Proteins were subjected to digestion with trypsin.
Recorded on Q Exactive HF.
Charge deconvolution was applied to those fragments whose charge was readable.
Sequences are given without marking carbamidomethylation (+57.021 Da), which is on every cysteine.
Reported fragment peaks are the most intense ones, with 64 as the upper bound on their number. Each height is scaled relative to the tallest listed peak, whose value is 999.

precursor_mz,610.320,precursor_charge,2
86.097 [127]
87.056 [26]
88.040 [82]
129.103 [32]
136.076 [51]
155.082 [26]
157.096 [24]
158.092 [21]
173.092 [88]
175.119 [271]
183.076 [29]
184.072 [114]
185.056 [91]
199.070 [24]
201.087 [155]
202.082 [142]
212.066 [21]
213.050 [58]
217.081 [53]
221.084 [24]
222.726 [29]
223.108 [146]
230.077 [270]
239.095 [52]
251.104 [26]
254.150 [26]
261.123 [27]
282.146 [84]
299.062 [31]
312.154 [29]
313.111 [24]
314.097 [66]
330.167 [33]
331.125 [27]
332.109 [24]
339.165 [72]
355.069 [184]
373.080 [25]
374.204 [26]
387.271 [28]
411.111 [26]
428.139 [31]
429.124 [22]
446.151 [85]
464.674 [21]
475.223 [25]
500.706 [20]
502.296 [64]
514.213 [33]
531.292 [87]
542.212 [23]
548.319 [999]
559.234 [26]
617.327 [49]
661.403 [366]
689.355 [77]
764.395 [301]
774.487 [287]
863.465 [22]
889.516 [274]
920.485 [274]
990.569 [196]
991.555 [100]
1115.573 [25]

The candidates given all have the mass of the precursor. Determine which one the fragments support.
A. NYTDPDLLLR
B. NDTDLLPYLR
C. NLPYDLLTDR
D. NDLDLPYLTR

Answer: B
Count the b and y ions that match: 1 for A, 10 for B, 1 for C and 3 for D.

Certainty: high
Marked peaks: {"imm. L/I": 86.097, "a1": 87.056, "imm. D": 88.040, "imm. Y": 136.076, "y1-17": 158.092, "y1": 175.119, "DT-18 internal": 199.070, "a2": 202.082, "b2-18": 212.066, "b2-17": 213.050, "DT internal": 217.081, "b2": 230.077, "PY internal": 261.123, "TDL-18 internal": 312.154, "b3-18": 313.111, "b3-17": 314.097, "TDL internal": 330.167, "b3": 331.125, "DTD internal": 332.109, "LPY internal": 374.204, "b4-18": 428.139, "b4-17": 429.124, "b4": 446.151, "y4-17": 531.292, "b5-17": 542.212, "y4": 548.319, "b5": 559.234, "y5": 661.403, "y6": 774.487, "y7": 889.516, "y8": 990.569}